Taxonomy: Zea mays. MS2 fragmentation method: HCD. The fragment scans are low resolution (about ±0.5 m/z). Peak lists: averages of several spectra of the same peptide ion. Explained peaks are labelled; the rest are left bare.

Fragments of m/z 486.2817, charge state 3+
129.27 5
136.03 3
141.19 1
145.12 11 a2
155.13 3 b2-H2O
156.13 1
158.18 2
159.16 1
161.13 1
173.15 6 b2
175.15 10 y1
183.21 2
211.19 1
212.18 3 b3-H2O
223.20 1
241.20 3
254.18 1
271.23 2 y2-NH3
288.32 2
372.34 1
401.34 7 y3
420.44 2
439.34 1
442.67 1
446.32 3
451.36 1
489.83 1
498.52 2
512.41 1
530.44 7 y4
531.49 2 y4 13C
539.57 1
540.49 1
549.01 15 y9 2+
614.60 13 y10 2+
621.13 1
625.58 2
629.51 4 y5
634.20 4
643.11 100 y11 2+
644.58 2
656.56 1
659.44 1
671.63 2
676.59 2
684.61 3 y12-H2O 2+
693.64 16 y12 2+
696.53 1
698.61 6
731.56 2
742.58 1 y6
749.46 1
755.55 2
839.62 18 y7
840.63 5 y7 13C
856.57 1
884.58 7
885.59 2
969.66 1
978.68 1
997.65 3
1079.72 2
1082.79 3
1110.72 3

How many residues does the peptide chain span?
A total of 13 residues.

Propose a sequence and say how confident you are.
1. ATGMTRPLVEILR - 99%

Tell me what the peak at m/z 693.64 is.
The signal at m/z 693.64 is annotated y12 2+: the last 12 residues (TGMTRPLVEILR), charge 2+.

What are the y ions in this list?
y1, y3, y4, y5, y6, y7, y9, y10, y11 and y12.

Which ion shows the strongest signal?
At m/z 643.11 the ion is y11 2+, which denotes the last 11 residues (GMTRPLVEILR), charge 2+.

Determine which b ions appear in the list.
b2.